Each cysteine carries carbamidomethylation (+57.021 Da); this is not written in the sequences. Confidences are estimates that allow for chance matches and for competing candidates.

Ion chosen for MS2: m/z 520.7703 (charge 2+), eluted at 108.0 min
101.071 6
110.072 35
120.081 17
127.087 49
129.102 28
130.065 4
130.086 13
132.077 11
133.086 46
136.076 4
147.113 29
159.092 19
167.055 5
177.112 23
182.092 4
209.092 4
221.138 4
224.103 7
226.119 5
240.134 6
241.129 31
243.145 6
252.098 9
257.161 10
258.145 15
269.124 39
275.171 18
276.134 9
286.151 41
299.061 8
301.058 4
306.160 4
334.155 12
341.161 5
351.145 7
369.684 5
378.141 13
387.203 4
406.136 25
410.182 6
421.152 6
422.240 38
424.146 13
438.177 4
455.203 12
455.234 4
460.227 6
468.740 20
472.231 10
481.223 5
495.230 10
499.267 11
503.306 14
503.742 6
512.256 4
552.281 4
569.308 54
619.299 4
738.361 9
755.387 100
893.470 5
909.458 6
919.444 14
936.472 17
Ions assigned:
- 101.071: imm(Q)
- 120.081: imm(F)
- 129.102: y1-H2O
- 130.086: y1-NH3
- 147.113: y1
- 159.092: imm(W)
- 257.161: y2-H2O
- 258.145: y2-NH3
- 269.124: b2-NH3
- 275.171: y2
- 276.134: int. FQ
- 286.151: b2
- 306.160: int. WF-CO
- 334.155: int. WF
- 369.684: y5-NH3²⁺
- 422.240: y3
- 455.203: b3-NH3
- 472.231: b3
- 481.223: int. WFF
- 512.256: parent-NH3²⁺
- 552.281: y4-NH3
- 569.308: y4
- 619.299: b4
- 738.361: y5-NH3
- 755.387: y5
Top hit: [+43.0058]-NKWFFQK
ID confidence: 0.95
Precursor error: +2.0 ppm
Intensity explained: 52%
Backbone bonds with an ion: 5 of 6
Protein match: Large ribosomal subunit protein eL27 (RPL27, P61353)
Position in protein: 127-133
Residues whose order the peaks leave open: N1-K2

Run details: Sampled organism(s): Homo sapiens. Digestion: trypsin. Frag. method: HCD.